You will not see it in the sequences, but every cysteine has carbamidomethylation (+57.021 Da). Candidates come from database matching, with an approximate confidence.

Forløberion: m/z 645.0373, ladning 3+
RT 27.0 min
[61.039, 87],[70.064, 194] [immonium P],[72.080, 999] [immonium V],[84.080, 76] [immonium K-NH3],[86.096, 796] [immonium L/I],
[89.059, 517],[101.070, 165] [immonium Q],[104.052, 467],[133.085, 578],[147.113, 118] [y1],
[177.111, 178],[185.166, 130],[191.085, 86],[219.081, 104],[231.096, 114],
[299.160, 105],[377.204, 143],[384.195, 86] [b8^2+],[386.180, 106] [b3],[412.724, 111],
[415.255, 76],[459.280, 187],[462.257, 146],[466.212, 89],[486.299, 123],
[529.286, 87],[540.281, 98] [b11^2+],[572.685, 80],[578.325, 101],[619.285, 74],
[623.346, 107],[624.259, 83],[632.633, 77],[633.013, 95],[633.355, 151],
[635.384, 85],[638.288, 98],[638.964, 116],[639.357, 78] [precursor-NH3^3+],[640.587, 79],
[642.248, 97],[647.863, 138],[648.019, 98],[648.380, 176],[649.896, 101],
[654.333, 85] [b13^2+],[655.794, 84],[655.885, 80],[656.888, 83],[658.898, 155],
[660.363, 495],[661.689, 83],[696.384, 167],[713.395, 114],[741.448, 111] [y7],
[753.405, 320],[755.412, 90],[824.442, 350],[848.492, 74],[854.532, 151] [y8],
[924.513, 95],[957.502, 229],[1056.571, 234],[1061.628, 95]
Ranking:
  THFPGVGAAQLLDLPLGVK: 0.90
Molecular formula: C90H145N23O24 | Calculated monoisotopic mass: 1932.0833 Da | Precursor error: +3.5 ppm | Matched intensity: 28% | Bond coverage: 6 of 18 | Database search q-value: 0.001 | Protein: Fibrous sheath interacting protein 2 (FSIP2, A0A3Q2HE26) | Species: Equus caballus | Order not shown by the fragments: T1-F3, P4-A8, A9-L11, L14-V18

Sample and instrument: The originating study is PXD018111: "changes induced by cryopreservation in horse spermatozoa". The biological source of the sample is Equus caballus. Sample details: material: spermatozoa; method: UHPLC-Q-TOF MS/MS, positive mode. Proteins were subjected to digestion with trypsin. Fragmentation was done with CID.